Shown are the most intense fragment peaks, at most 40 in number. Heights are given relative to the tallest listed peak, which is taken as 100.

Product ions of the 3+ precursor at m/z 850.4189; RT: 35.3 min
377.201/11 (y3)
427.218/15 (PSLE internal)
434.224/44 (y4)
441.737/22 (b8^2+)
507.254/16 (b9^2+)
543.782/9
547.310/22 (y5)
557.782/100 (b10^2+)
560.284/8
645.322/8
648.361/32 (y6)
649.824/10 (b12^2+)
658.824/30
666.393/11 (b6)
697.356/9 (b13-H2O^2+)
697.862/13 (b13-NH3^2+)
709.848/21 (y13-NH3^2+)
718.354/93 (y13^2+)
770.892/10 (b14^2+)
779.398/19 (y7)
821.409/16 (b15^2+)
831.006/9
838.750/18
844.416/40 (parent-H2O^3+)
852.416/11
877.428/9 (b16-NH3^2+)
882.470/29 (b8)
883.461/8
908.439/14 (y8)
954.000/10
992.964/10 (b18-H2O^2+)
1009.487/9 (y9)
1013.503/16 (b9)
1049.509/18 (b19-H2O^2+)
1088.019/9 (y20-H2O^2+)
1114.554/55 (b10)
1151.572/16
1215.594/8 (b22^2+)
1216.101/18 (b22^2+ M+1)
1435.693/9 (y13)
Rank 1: AERPLVTDMTPSLETEMTLGKET 99%
Modifications: none; Formula: C107H181N27O40S2; Monoisotopic mass: 2548.2401 Da; Precursor mass error: -2.0 ppm; Bonds covered: 13 of 22; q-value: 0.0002; Neutral mass: 2548.235 Da; Order not fixed by the main ion series: A1-V6, T7-D8, P11-S12, L13-E14, K21-E22

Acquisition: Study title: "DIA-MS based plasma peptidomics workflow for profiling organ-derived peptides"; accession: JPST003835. The specimen is from Mus musculus. Experimental condition: material: kidney; extract: endogenous peptide extract. Keep in mind that nobody digested this sample with a protease before measuring it. Acquisition was done on timsTOF HT.